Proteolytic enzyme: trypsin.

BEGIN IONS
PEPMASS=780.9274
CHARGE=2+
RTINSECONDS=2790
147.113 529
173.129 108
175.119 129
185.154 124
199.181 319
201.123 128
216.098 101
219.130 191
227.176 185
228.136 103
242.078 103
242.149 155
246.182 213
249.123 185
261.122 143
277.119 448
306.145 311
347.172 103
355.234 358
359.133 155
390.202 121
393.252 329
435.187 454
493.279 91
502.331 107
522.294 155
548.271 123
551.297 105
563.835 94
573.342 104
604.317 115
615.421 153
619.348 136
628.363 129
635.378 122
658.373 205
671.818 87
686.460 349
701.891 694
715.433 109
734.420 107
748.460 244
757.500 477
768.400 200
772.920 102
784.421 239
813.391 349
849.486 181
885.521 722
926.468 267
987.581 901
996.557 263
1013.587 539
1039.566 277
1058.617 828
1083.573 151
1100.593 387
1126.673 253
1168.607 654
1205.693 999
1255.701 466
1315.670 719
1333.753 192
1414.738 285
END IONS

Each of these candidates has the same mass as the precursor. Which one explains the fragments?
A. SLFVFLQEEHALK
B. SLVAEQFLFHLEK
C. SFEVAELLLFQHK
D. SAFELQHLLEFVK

Candidate D. Compare the matched b and y ions: 3 for A, 3 for B, 2 for C and 22 for D.

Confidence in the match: high, 99%
What each peak is: 147.113 y1, 199.181 int LL-CO, 227.176 int LL, 242.149 int LQ, 246.182 y2, 249.123 int FE-CO, 277.119 int FE, 306.145 b3, 390.202 int FEL, 393.252 y3, 435.187 b4, 493.279 int HLLE, 522.294 y4, 548.271 b5, 563.835 y9^2, 619.348 y10-H2O^2, 628.363 y10^2, 635.378 y5, 701.891 y11^2, 748.460 y6, 813.391 b7, 885.521 y7, 926.468 b8, 996.557 y8-NH3, 1013.587 y8, 1039.566 b9, 1126.673 y9, 1168.607 b10, 1255.701 y10, 1315.670 b11, 1414.738 b12